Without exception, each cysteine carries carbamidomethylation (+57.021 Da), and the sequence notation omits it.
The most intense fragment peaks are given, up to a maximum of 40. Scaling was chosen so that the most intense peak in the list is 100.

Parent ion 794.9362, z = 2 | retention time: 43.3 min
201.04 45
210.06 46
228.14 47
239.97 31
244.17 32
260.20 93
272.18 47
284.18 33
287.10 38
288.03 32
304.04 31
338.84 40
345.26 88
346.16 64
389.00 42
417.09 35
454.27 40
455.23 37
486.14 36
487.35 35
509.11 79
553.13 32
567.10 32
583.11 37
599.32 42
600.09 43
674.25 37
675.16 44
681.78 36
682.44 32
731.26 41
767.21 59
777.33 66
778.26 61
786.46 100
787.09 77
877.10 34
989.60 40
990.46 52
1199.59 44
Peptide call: QVKDESLDGMLIIK, strong, 90%
Chemical formula: C69H121N17O23S | Theoretical neutral mass: 1587.8542 Da | Bond coverage: 3 of 13 | From protein: Uncharacterized protein YhaP (yhaP, O07523) | Order taken from the database: Q1-V2, K3-E5, S6-I12, I13-K14
Explained peaks:
- 228.14: b2+
- 260.20: y2+
- 454.27: b4-NH3+
- 989.60: y9+

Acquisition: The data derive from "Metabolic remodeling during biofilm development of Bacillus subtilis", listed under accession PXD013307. Species: Bacillus subtilis subsp. subtilis NCIB 3610 = ATCC 6051 = DSM 10. Conditions of this sample: strain: NCIB 3610; material: pellicle biofilm cells; time: 28 h. Cleavage enzyme: trypsin. Fragmentation type: HCD. Fragment masses are of low resolution, good to about 0.5 m/z.